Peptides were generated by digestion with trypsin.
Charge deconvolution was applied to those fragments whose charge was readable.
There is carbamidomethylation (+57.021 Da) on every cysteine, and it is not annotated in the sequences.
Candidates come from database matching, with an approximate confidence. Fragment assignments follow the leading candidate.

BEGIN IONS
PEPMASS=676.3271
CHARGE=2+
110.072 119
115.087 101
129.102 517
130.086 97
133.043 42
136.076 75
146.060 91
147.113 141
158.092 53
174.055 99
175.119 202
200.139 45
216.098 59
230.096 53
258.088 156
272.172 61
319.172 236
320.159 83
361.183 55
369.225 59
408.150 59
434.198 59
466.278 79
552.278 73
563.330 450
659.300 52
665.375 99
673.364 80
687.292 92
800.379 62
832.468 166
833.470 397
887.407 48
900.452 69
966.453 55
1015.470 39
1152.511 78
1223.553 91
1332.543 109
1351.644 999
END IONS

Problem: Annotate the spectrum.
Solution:
y1 +K	147.113
y4 +SQW[Trp->Kynurenin]	552.278
y8	966.453
y10 +GE	1152.511
y11 +A	1223.553
b2 +KA	200.139
b7	687.292
b8 +L	800.379
b9 +S	887.407
b10 +Q	1015.470
y1-H2O	129.102
y1-NH3	130.086
y2-NH3	320.159
a7	659.300
prec	1351.644

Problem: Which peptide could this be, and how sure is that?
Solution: KAGEGEDLSQW[Trp->Kynurenin]K
Match probability: 90%

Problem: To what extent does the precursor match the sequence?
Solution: The computed m/z is 676.3281; the error is therefore -1.4 ppm.

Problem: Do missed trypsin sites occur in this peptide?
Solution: The count is 1, after K1.